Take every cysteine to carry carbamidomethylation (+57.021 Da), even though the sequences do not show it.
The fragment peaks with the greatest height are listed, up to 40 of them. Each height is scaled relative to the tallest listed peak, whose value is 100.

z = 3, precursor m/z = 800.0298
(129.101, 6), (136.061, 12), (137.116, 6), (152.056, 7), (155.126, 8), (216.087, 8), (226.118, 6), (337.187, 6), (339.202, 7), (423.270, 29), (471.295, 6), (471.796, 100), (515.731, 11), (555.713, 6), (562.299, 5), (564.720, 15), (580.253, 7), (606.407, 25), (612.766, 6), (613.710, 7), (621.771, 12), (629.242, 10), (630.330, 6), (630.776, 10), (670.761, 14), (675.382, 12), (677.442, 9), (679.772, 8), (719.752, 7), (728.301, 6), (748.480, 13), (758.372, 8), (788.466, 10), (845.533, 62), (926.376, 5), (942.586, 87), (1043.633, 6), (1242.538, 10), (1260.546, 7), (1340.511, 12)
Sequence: K(+8)R(+10)ES(ph)ES(ph)ESDETPPAAPQLIK(+8) (low, 60%); else K(+8)R(+10)ES(ph)ESES(ph)DETPPAAPQLIK(+8) (very low, 25%); else K(+8)R(+10)ESES(ph)ES(ph)DETPPAAPQLIK(+8) (very low, 15%)
Taxon: Homo sapiens
Identified fragments (first sequence): 155.13 is y1; 606.41 is y5; 677.44 is y6; 748.48 is y7; 845.53 is y8; 423.27 is y8++; 942.59 is y9; 471.80 is y9++; 1043.63 is y10; 613.71 is b9++; 137.12 is y1-H2O; 630.33 is b5-H3PO4; 926.38 is b7-H3PO4; 564.72 is b9-H3PO4++; 629.24 is b10-H3PO4++; 719.75 is b11-H2O++; 226.12 is int. PQ; 337.19 is int. PPAA; 339.20 is int. PQL; 562.30 is int. PPAAPQ

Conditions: Source organism: Homo sapiens. The peptides were measured on Orbitrap Fusion.